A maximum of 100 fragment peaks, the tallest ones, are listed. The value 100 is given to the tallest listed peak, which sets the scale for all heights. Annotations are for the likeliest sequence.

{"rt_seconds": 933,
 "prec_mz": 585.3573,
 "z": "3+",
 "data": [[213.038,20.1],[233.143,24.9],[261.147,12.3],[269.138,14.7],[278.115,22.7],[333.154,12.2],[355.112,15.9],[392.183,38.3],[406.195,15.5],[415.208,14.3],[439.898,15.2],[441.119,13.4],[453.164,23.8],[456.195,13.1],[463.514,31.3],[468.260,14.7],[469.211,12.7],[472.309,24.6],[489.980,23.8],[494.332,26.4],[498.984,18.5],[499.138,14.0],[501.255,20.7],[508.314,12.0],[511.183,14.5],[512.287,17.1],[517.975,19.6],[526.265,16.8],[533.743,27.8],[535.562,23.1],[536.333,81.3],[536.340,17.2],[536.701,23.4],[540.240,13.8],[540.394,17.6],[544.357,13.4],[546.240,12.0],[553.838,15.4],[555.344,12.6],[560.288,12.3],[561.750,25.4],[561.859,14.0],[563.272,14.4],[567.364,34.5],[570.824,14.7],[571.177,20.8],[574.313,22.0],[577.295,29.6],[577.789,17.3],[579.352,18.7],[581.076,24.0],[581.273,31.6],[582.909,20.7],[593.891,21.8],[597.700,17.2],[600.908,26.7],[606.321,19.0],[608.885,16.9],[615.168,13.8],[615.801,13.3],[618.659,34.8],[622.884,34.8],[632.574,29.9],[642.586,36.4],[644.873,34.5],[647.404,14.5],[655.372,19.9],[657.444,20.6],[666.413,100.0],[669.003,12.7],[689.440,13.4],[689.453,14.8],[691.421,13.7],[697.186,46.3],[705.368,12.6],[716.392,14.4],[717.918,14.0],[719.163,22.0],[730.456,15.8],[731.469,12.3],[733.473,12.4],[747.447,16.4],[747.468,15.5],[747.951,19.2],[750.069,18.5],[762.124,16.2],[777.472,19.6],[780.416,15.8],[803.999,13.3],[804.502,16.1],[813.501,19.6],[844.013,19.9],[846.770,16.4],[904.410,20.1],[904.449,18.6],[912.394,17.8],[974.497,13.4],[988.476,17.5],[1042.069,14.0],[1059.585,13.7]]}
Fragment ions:
* 261.15 = y2
* 567.36 = y9++
* 666.41 = y11++
* 730.46 = y12++
* 536.33 = y13+++
* 747.47 = b12++
* 804.00 = b13++
* 608.89 = y10-H2O++
* 579.35 = precursor-H2O+++
* 804.50 = b13++ isotope
What it could be:
#1 FFKPTPKRHKILLE	high, 90%
PTMs: none | Chemical formula: C85H136N22O18 | Monoisotopic mass: 1753.0403 Da

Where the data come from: The biological source of the sample is Mus musculus. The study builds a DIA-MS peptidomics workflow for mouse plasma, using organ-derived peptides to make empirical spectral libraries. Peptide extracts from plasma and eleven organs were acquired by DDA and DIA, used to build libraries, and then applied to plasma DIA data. Sample details: material: liver; extract: endogenous peptide extract. No protease was used to prepare these peptides. For these measurements the instrument was timsTOF HT.